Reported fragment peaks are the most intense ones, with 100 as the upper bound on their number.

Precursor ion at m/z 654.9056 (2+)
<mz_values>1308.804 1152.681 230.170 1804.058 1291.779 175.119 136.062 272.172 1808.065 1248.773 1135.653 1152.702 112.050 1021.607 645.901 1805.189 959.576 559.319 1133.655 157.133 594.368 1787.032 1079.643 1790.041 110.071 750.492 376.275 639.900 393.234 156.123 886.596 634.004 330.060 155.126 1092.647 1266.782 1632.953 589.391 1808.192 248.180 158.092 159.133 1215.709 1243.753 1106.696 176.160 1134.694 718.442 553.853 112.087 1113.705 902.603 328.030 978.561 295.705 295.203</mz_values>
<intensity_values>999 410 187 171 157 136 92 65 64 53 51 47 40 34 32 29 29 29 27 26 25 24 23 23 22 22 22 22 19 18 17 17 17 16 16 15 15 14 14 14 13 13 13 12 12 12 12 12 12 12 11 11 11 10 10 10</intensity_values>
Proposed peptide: (tmt)-YK(tmt)PSSLR
Certainty: fairly confident
Formula: C54[13C]8H103N13[15N]2O15; Monoisotopic mass: 1307.7967 Da; Precursor mass error: -0.1 ppm; Matched intensity: 47%; Bonds covered: 4 of 6; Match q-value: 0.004; Protein: NADH dehydrogenase [ubiquinone] 1 beta subcomplex subunit 4 (NDUFB4, O95168); Order not shown by the fragments: P3-S5
Fragment annotation: prec at 1308.804; tag ion at 230.170; y1 at 175.119; b5 at 1021.607; prec-H2O(2+) at 645.901; y5 at 559.319; b2 at 750.492; b1 at 393.234; y1-NH3 at 158.092; a6 at 1106.696; b6 at 1134.694; imm. R-NH3 at 112.087

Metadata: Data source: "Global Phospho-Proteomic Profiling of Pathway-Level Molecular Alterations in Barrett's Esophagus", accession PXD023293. Biological source: Homo sapiens. Cleaved with trypsin. Instrument used: Q Exactive HF-X. Peaks come from MaxQuant's processed lists, in which most multiply charged fragments are given as 1+.